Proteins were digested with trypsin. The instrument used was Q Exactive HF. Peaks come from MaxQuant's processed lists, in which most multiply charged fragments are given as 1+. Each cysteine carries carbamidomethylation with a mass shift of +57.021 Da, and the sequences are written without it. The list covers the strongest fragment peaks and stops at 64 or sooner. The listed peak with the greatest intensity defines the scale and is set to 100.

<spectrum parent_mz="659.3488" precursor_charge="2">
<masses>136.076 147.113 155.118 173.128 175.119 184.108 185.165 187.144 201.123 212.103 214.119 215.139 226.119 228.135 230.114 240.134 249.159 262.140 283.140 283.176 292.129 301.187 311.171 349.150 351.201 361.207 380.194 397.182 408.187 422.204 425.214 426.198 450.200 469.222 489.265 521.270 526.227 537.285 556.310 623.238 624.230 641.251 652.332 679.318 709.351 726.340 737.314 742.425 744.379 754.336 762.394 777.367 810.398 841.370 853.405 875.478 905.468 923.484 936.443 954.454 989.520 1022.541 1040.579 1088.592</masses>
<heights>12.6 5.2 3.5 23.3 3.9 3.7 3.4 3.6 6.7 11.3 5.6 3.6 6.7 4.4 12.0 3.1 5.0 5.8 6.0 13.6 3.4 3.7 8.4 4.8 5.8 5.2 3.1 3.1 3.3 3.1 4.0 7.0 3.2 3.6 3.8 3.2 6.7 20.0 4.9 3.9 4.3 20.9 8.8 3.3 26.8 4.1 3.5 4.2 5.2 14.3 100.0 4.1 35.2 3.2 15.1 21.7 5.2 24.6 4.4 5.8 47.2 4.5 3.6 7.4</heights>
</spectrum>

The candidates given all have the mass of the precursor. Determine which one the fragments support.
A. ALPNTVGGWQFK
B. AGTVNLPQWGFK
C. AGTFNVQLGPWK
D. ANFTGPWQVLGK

Option B. b and y ions matched: 1 for A, 9 for B, 3 for C and 1 for D.

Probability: 0.99
Annotated peaks:
y1+	147.113
y3+	351.201
y4+	537.285
y6+	762.394
y7+	875.478
y8+	989.520
y9+	1088.592
b3+	230.114
b6+	556.310
b3-H2O+	212.103
b4-H2O+	311.171
b5-H2O+	425.214
b5-NH3+	426.198
internal TV-CO	173.128
internal TV	201.123
internal VN	214.119
internal PQ	226.119
internal NL	228.135
internal PQWG	469.222